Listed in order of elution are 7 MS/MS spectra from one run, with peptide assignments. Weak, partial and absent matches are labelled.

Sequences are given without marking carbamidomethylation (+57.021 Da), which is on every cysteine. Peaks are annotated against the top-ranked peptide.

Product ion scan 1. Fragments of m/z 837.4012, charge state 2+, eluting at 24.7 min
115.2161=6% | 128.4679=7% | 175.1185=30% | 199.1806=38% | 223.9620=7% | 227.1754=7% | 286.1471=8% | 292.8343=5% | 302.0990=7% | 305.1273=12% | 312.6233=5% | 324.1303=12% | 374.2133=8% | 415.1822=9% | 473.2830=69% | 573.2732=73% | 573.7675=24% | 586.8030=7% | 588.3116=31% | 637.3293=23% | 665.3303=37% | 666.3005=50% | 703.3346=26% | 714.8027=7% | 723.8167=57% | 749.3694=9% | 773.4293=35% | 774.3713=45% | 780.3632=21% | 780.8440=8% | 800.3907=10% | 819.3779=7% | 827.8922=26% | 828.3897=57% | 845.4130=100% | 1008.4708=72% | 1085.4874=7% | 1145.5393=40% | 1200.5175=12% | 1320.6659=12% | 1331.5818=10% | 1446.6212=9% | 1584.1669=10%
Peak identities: y1 (175.1185) | a2 (199.1806) | b2 (227.1754) | y2-NH3 (286.1471) | int(DGE) (302.0990) | int(GEH) (324.1303) | y3 (374.2133) | int(IDGE) (415.1822) | y4 (473.2830) | y10++ (573.2732) | y5 (588.3116) | a6 (637.3293) | b6 (665.3303) | y12++ (666.3005) | y6 (703.3346) | y13-H2O++ (714.8027) | y13++ (723.8167) | y7 (774.3713) | y14++ (780.3632) | a7 (800.3907) | prec-H2O++ (827.8922) | b7 (828.3897) | y8 (845.4130) | y9 (1008.4708) | b10 (1085.4874) | y10 (1145.5393) | b11 (1200.5175) | y12 (1331.5818) | y13 (1446.6212)
Candidate: LIDGEHYAADDVAQR at M+1 (confidence 99%)

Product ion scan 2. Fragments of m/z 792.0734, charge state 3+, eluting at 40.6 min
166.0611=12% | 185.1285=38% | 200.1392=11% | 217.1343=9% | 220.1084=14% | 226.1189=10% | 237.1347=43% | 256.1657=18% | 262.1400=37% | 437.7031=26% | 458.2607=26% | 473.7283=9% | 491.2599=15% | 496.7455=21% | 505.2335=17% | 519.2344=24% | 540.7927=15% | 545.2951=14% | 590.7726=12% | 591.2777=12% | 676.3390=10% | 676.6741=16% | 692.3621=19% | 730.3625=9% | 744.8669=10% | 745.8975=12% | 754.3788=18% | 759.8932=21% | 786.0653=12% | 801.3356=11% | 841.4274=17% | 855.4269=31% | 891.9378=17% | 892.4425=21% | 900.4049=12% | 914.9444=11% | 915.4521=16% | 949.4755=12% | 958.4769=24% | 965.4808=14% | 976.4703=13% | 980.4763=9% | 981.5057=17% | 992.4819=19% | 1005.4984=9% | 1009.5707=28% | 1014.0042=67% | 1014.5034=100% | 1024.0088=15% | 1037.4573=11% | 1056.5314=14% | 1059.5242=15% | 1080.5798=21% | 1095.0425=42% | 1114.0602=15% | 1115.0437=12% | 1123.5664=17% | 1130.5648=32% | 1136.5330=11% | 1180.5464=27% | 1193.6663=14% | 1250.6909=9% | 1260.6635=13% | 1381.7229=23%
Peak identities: b2 (185.1285) | b3 (256.1657) | y2 (262.1400) | y4 (458.2607) | b10++ (491.2599) | y8++ (496.7455) | b11++ (540.7927) | y5 (545.2951) | y10++ (590.7726) | y10++ iso1 (591.2777) | y6 (692.3621) | y20+++ (730.3625) | y13-H2O++ (744.8669) | b15++ (759.8932) | prec-NH3+++ (786.0653) | b16++ (841.4274) | y7 (855.4269) | b18-H2O++ (949.4755) | b18++ (958.4769) | b10 (981.5057) | y8 (992.4819) | y18++ (1024.0088) | b20++ (1056.5314) | y19++ (1059.5242) | b11 (1080.5798) | y20++ (1095.0425) | b21++ (1114.0602) | y21++ (1130.5648) | y10 (1180.5464) | b12 (1193.6663) | b13 (1250.6909) | b14 (1381.7229)
Candidate: IAAASARPENVIGMHYFSPVDK at M+1 (confidence 99%)

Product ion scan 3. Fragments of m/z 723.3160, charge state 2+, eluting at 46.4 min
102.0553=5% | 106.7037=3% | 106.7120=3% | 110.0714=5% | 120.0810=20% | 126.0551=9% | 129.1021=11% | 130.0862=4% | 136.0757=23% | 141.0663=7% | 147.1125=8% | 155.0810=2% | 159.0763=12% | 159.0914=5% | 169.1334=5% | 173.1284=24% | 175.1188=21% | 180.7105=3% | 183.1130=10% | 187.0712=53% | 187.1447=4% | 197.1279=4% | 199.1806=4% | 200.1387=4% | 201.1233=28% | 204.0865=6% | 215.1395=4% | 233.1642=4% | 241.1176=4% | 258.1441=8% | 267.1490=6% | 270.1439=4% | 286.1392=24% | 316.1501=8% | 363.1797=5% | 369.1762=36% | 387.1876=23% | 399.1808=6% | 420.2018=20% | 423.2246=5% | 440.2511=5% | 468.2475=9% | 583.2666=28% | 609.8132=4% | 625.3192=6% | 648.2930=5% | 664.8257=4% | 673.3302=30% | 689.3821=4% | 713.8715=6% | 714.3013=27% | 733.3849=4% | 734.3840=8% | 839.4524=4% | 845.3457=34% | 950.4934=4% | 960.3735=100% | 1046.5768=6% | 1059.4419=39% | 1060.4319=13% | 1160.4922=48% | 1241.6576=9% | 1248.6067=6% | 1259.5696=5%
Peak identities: immonium E (102.0553) | immonium Y (136.0757) | a2 (159.0763) | int(VT-CO) (173.1284) | y1 (175.1188) | int(VT-H2O) (183.1130) | b2 (187.0712) | int(VT) (201.1233) | a3 (258.1441) | b3 (286.1392) | int(TVD) (316.1501) | y3 (363.1797) | b4-H2O (369.1762) | b4 (387.1876) | y4 (420.2018) | b5-H2O (468.2475) | y5 (583.2666) | y6 (714.3013) | y7 (845.3457) | y8 (960.3735) | y9 (1059.4419) | y10 (1160.4922)
Candidate: GEVTVDMMYGGMR (confidence 99%)

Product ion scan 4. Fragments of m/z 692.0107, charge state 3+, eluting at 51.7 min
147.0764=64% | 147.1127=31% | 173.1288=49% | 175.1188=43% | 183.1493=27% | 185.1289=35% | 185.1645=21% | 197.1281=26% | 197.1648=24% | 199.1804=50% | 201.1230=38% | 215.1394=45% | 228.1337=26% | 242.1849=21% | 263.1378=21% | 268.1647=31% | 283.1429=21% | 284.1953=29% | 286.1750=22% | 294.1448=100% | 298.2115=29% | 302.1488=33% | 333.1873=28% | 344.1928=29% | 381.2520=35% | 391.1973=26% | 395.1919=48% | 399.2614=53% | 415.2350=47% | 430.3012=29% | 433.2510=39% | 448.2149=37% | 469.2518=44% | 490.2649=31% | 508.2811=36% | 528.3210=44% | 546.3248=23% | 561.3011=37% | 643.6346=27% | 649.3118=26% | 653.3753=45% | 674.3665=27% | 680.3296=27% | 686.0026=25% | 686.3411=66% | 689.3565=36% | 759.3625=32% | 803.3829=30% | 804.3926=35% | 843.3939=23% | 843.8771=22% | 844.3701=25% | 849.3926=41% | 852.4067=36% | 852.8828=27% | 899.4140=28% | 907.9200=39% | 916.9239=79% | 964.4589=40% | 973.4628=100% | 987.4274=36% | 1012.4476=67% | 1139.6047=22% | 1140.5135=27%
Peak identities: nothing assigned
Candidate: unknown

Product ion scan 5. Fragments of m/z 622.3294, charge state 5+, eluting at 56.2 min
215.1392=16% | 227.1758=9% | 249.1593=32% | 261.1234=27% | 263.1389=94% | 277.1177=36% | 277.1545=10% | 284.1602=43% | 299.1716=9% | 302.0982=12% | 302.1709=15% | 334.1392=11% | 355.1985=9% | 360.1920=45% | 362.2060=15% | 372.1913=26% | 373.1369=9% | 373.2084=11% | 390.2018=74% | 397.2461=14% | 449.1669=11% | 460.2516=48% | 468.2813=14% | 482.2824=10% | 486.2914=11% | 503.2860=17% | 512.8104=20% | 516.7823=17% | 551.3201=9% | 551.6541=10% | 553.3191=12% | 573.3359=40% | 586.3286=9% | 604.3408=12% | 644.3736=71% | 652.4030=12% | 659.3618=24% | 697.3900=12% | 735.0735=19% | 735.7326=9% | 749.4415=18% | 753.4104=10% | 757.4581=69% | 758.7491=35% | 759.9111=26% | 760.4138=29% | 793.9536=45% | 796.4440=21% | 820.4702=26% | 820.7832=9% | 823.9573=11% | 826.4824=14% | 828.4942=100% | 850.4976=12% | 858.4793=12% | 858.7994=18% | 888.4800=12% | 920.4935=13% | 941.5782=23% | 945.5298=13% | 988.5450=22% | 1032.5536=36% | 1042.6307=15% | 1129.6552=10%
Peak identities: y4 (482.2824) | y10++ (516.7823) | y5 (553.3191) | y18+++ (659.3618) | y7 (749.4415) | y14++ (759.9111) | y14++ iso1 (760.4138) | y8 (820.4702) | y15++ (823.9573) | y24+++ (858.7994) | y16++ (888.4800) | y18++ (988.5450) | y10 (1032.5536)
Candidate: SIFGEDALAN(+0.98)LSIEKPFNKPDAPVAGHIR (confidence 75%); or SIFGEDALANLSIEKPFNKPDAPVAGHIR at M+1 (confidence 15%)

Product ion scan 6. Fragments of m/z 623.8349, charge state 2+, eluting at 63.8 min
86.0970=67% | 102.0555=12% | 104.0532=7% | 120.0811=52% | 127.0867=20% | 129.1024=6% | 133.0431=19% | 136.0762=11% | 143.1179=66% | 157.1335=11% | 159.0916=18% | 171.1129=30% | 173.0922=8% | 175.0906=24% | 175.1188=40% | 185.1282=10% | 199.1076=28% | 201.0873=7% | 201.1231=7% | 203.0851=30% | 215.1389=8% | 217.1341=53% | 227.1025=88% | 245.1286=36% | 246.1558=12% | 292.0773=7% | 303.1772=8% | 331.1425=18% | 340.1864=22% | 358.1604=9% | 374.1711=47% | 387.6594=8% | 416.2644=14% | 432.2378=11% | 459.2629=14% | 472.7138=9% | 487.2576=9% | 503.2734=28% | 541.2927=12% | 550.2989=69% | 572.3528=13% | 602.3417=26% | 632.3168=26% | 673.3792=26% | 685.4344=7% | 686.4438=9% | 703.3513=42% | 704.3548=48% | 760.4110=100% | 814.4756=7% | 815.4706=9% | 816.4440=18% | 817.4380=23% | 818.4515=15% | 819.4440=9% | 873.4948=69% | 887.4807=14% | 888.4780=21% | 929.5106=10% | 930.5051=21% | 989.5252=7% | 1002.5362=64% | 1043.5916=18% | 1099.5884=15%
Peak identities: immonium L/I (86.0970) | immonium E (102.0555) | immonium M (104.0532) | a2 (175.0906) | y1 (175.1188) | b2 (203.0851) | y2 (246.1558) | y5 (572.3528) | y6 (685.4344) | y6 iso1 (686.4438) | y7 (814.4756) | y8 (929.5106)
Candidate: AMLDEIVNIAR at M+2 (confidence 85%); or anything else (confidence 15%)

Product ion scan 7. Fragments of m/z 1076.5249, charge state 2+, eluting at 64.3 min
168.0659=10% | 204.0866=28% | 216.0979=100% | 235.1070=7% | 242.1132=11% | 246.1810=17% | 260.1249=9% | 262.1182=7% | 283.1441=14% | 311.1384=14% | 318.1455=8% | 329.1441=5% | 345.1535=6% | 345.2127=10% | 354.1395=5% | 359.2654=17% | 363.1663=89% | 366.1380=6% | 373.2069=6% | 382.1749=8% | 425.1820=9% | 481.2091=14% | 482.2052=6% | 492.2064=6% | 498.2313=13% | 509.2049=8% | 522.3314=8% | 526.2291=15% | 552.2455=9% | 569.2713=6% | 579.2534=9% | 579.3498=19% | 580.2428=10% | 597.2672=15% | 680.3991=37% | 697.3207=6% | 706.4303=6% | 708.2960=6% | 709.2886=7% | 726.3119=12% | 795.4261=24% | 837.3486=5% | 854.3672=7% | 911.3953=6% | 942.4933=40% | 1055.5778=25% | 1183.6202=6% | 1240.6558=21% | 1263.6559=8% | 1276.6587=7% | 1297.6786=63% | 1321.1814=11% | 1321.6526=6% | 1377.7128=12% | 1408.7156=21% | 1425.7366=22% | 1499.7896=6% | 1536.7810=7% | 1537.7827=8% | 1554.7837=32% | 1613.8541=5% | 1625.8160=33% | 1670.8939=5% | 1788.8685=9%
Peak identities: b2 (216.0979) | int(YA) (235.1070) | y2 (246.1810) | int(NF) (262.1182) | int(FY-CO) (283.1441) | int(FY) (311.1384) | int(AEQ) (329.1441) | b3-H2O (345.1535) | y3 (359.2654) | b3 (363.1663) | int(FYA) (382.1749) | int(NFY) (425.1820) | int(YAEQ) (492.2064) | a4 (498.2313) | b4-NH3 (509.2049) | y4 (522.3314) | b4 (526.2291) | a5 (569.2713) | b5-H2O (579.2534) | y5 (579.3498) | b5-NH3 (580.2428) | b5 (597.2672) | y6 (680.3991) | b6-H2O (708.2960) | b6-NH3 (709.2886) | b6 (726.3119) | y7 (795.4261) | b7-NH3 (837.3486) | b7 (854.3672) | b8 (911.3953) | y8 (942.4933) | y9 (1055.5778) | y11 (1240.6558) | y12 (1297.6786) | y13-NH3 (1408.7156) | y13 (1425.7366) | y14-H2O (1536.7810) | y14-H2O iso1 (1537.7827) | y14 (1554.7837) | y15 (1625.8160) | y16 (1788.8685)
Candidate: TNFYAEQGGQIFDTGYLVK at M+1 (confidence 99%)

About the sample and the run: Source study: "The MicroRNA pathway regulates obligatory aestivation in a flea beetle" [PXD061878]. Material from Psylliodes chrysocephalus was analysed. Sample conditions: material: whole body, adult females (pool of 4). The digestion used trypsin. Instrument and fragmentation method: Q Exactive, HCD.